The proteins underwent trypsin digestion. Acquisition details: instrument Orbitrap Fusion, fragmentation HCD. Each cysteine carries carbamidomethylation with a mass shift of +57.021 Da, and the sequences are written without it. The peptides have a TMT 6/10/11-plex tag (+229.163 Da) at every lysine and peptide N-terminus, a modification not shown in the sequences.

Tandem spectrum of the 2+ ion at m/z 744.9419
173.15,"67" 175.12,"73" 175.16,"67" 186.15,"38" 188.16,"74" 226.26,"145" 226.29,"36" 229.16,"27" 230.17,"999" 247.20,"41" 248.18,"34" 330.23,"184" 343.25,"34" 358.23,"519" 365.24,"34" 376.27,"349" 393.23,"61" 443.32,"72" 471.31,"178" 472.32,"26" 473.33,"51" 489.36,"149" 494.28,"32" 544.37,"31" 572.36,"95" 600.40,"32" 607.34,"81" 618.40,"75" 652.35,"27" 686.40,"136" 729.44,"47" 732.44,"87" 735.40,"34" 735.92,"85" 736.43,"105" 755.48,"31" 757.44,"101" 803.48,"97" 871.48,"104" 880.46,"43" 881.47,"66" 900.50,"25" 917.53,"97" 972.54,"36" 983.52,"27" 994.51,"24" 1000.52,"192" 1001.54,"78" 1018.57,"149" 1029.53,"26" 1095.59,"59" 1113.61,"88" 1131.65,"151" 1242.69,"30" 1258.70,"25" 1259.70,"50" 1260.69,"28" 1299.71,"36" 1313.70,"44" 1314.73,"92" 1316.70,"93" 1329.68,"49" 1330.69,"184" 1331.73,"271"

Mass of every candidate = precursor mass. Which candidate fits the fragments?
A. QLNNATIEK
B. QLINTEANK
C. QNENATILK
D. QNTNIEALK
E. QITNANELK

E fits best. Tally of matched b and y ions: 8 for A, 6 for B, 6 for C, 6 for D and 16 for E.

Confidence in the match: 99%
Fragment ions:
230.17 tag ion
358.23 b1
376.27 y1
1000.52 b7
330.23 a1
471.31 b2
1131.65 y8
489.36 y2
1018.57 y7
686.40 b4
736.43 precursor-NH3++
871.48 b6
757.44 b5
803.48 y5
917.53 y6
572.36 b3
1113.61 b8
732.44 y4
735.92 precursor-H2O++
1001.54 y7-NH3
618.40 y3
443.32 a2
393.23 y5-H2O++
1095.59 b8-H2O
729.44 a5
600.40 y3-H2O
900.50 y6-NH3